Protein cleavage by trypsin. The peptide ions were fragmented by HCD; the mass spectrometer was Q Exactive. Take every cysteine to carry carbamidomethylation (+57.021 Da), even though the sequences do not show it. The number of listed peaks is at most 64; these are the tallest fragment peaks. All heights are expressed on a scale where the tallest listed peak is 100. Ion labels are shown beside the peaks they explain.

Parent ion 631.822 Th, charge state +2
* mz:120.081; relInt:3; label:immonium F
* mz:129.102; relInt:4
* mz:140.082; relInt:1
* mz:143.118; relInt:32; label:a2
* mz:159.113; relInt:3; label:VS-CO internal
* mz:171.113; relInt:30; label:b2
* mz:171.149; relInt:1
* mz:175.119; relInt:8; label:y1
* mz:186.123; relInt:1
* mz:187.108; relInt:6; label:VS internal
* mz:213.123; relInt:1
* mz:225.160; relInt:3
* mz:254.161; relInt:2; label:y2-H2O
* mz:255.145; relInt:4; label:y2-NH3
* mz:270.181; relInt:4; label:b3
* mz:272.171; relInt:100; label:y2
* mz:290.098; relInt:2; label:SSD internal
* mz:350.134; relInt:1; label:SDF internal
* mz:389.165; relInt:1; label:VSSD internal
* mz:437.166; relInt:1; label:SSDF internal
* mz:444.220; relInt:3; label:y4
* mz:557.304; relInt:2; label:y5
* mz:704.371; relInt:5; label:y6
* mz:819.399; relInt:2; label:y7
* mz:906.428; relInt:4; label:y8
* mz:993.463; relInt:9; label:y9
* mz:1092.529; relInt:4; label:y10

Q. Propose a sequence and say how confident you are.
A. AVVSSDFIGDPR
Probability correct: 99%
Also possible: none

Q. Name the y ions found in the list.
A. y1, y2, y4, y5, y6, y7, y8, y9 and y10.